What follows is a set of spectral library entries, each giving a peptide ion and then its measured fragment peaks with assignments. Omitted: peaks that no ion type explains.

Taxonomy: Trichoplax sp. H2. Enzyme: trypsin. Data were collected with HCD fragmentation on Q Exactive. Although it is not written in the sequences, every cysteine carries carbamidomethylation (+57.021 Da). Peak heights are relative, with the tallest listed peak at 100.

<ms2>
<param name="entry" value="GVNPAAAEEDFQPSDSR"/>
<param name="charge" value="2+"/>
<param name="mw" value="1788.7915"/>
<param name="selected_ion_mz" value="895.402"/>
<mzs>129.102 157.096 169.097 212.102 240.134 262.151 271.140 283.141 561.263 689.312 760.336 836.380 951.412 1209.509 1280.536 1351.591 1519.641</mzs>
<intensities>25 18 18 13 26 68 18 9 100 15 36 13 24 22 59 21 16</intensities>
<ion>"a2" "b2" "int PA" "int NP" "int PAA" "y2" "b3" "int NPA" "y5" "y6" "y14^2" "y7" "y8" "y10" "y11" "y12" "y14"</ion>
</ms2>
Chance of being right: 0.99

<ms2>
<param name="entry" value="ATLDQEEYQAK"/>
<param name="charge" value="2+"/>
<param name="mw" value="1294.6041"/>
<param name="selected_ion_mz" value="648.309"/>
<mzs>101.071 129.102 136.075 145.097 147.113 173.092 218.149 229.117 268.164 509.270 767.354 878.393</mzs>
<intensities>38 90 22 100 24 88 36 31 32 28 29 44</intensities>
<ion>"imm. Q" "y1-H2O" "imm. Y" "a2" "y1" "b2" "y2" "int LD" "b3-H2O" "y4" "y6" "y7-NH3"</ion>
</ms2>
Chance of being right: 0.99

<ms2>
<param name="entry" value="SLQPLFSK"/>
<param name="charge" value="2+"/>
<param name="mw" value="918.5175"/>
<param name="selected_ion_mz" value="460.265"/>
<mzs>70.066 84.045 84.081 86.097 101.071 120.081 129.102 130.086 147.113 173.128 201.123 234.144 351.201 381.211 494.296 591.357</mzs>
<intensities>5 6 9 100 10 11 10 3 7 14 6 3 2 1 1 2</intensities>
<ion>"imm. P" "imm. Q-NH3" "imm. K-NH3" "imm. L/I" "imm. Q" "imm. F" "y1-H2O" "y1-NH3" "y1" "a2" "b2" "y2" "y6-H2O^2" "y3" "y4" "y5"</ion>
</ms2>
Chance of being right: 0.99

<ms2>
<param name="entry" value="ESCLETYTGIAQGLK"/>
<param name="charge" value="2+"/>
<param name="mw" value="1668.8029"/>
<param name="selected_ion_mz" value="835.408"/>
<mzs>129.102 130.086 133.042 136.075 147.113 217.082 242.149 317.217 359.101 377.110 445.278 516.313 686.417 787.467 950.523 1051.571 1180.621</mzs>
<intensities>16 13 78 16 11 24 46 17 100 27 14 62 26 58 17 51 23</intensities>
<ion>"y1-H2O" "y1-NH3" "imm. C(cam)" "imm. Y" "y1" "b2" "int GIA" "y3" "b3-H2O" "b3" "y4" "y5" "y7" "y8" "y9" "y10" "y11"</ion>
</ms2>
Chance of being right: 0.99